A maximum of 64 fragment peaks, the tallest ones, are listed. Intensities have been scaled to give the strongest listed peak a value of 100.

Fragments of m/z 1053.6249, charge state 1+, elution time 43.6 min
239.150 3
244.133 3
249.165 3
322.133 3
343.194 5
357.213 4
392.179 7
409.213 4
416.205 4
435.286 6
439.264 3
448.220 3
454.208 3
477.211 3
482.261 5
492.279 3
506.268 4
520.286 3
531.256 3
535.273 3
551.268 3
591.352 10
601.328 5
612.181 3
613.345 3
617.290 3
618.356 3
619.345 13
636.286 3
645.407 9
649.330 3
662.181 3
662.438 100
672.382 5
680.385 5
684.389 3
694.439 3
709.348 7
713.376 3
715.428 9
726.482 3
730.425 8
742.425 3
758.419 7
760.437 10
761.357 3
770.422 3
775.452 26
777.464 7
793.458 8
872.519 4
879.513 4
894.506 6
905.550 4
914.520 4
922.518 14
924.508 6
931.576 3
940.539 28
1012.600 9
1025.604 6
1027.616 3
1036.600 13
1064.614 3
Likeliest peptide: YIDKVRFL
Probability: 0.99
Not ruled out: n/a
Precursor mass error: +15.0 ppm; Bond coverage: 6 of 7; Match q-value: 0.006; From protein: Vimentin (VIM, P08670); Location: 117-124; Protein's organism: Homo sapiens; Order not shown by the fragments: Y1-I2
Annotation:
mz,ion
662.438,y5
777.464,y6
392.179,b3
520.286,b4
619.345,b5
775.452,b6
922.518,b7
645.407,y5-NH3
760.437,y6-NH3
872.519,y7-H2O
601.328,b5-H2O
758.419,b6-NH3
249.165,a2
492.279,a4
591.352,a5
1036.600,precursor-NH3
244.133,int. DK
343.194,int. DKV
357.213,int. IDK

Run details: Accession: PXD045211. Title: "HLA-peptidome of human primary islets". Source species: Homo sapiens. Conditions of this sample: material: pancreatic islets; clinical group: non-diabetic donor; treatment: none (untreated); extract: HLA class I-bound peptides (W6/32 immunoprecipitation). Which protease was used? None; the peptides were measured undigested. The measurements were made on timsTOF SCP.